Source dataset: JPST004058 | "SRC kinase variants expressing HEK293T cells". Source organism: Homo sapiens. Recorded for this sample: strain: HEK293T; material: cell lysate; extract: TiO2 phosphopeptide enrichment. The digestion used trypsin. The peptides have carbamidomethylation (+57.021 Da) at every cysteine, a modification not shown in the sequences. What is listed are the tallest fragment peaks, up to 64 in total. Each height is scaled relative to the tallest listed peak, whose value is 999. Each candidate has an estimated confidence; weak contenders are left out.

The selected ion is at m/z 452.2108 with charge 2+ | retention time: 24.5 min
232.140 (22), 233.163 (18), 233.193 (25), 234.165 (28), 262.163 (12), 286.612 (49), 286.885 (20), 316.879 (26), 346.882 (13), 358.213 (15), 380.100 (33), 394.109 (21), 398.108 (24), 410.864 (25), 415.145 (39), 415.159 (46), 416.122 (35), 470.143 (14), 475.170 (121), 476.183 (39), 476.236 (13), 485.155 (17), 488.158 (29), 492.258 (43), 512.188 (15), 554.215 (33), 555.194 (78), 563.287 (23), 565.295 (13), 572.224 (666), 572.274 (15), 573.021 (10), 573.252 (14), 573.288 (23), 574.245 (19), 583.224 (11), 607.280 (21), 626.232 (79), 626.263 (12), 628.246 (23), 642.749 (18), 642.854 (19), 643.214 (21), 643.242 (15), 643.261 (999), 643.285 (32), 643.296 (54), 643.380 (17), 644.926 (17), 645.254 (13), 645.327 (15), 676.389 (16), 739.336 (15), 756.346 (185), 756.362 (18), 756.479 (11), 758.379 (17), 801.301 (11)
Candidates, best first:
1. FLAPY(ph)GR [firm, 99%]
Molecular formula: C40H59N10O12P | Calculated monoisotopic mass: 902.4052 Da | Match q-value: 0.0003 | From protein: GTP-binding protein 8 (GTPBP8, Q8N3Z3) | Position in protein: 57-63 | Organism: Homo sapiens | Measured neutral mass: 902.407 Da
Peak identities: 232.140 y2, 233.163 a2, 286.612 y4 2+, 475.170 y3, 554.215 y4-H2O, 555.194 y4-NH3, 572.224 y4, 626.232 y5-NH3, 643.261 y5, 756.346 y6